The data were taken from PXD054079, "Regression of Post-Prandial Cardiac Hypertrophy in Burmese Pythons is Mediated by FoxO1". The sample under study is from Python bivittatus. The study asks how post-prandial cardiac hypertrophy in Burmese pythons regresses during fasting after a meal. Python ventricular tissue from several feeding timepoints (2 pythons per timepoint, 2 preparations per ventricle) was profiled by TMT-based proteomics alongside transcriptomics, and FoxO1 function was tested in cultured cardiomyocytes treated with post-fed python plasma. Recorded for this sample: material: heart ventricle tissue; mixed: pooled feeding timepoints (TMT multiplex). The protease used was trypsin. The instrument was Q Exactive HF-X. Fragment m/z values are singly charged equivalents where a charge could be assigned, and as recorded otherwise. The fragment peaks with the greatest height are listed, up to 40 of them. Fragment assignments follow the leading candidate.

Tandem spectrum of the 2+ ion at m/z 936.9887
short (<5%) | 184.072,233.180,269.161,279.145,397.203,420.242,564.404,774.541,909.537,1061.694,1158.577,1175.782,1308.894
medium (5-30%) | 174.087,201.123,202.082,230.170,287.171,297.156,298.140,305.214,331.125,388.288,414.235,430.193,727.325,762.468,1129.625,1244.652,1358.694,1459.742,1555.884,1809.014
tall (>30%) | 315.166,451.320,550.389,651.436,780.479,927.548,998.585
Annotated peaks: y(1) 451.32, y(2) 550.39, y(3) 651.44, y(4) 780.48, y(5) 927.55, y(6) 998.59, y(7) 1129.63, y(8) 1244.65, y(9) 1358.69, y(10) 1459.74, b(2) 202.08, b(3) 315.17, b(4) 414.24, y(4)-H2O 762.47, y(5)-H2O 909.54, b(2)-H2O 184.07, b(3)-H2O 297.16, b(3)-NH3 298.14, b(7)-NH3 727.33, a(2) 174.09, a(3) 287.17, internal SL 201.12, internal TND 331.13, internal VTND 430.19, intact tag 305.21
Proposed peptides: {"NSLVTNDMAFETVK[TMTpro]": "99%"}
Mods: a TMTpro tag on K14
Molecular formula: C75[13C]7H134N18[15N]2O27S
Calculated monoisotopic mass: 1871.9624 Da
Precursor error: +0.3 ppm
Intensity explained: 89%
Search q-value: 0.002
Protein match: Amine oxidase (LOC103048487, A0A9F2R8Q7)
Location: 527-540
Organism: Python bivittatus
Neutral mass: 1871.963 Da